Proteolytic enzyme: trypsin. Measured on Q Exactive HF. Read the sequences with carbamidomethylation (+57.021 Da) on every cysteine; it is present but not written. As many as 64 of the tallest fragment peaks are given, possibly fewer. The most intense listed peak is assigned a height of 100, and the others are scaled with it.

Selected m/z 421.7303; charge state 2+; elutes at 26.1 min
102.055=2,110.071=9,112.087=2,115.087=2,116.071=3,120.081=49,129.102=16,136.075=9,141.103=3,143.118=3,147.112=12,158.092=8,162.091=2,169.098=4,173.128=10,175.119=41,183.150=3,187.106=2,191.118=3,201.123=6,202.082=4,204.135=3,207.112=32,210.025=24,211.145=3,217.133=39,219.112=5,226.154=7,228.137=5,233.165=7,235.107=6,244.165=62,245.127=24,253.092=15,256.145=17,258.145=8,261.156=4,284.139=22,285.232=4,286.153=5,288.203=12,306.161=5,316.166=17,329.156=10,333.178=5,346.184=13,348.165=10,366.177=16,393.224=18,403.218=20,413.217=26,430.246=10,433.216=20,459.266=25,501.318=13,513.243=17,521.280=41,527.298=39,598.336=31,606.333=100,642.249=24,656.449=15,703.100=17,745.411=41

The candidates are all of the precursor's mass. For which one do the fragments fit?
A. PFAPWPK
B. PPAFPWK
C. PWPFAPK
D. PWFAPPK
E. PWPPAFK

The peptide is PFAPWPK (A). b and y ions matched: 9 for A, 4 for B, 4 for C, 4 for D and 3 for E.

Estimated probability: 99%
Identified fragments:
y2 244.17
Imm-F 120.08
y6 745.41
y4 527.30
a2 217.13
y5 598.34
b4 413.22
b2 245.13
b3 316.17
y1-H2O 129.10
y1 147.11
y3 430.25
y2-H2O 226.15